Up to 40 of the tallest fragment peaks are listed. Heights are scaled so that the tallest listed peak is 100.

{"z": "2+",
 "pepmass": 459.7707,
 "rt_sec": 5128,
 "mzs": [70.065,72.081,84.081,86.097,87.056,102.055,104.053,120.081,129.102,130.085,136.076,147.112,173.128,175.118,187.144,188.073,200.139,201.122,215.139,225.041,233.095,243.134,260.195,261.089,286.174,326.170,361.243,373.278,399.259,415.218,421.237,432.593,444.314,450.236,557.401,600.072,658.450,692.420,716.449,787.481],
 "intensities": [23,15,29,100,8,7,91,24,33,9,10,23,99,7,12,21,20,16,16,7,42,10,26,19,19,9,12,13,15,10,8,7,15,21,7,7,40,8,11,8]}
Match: METLALLK
Match confidence: 99%
Modifications: none; Explained intensity: 61%; Cleavages seen: 7 of 7; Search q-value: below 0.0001; Organism: Bacillus atrophaeus; Order not fixed by the main ion series: none
Explained peaks:
immonium K-NH3	84.081
immonium L/I	86.097
immonium E	102.055
immonium M	104.053
y1-H2O	129.102
y1-NH3	130.085
y1	147.112
internal-TL-CO	187.144
internal-TL	215.139
a2	233.095
y2	260.195
b2	261.089
internal-TLA	286.174
y3	373.278
internal-TLAL	399.259
internal-ETLA	415.218
y4	444.314
y5	557.401
y6	658.450
y7	787.481

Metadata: Organism: Bacillus atrophaeus ATCC 9372. Recorded for this sample: strain: ATCC 9372; material: spores; extract: SDS-PAGE single band, trypsin digest. The peptides come from proteins digested with trypsin. The instrument used was Q Exactive HF.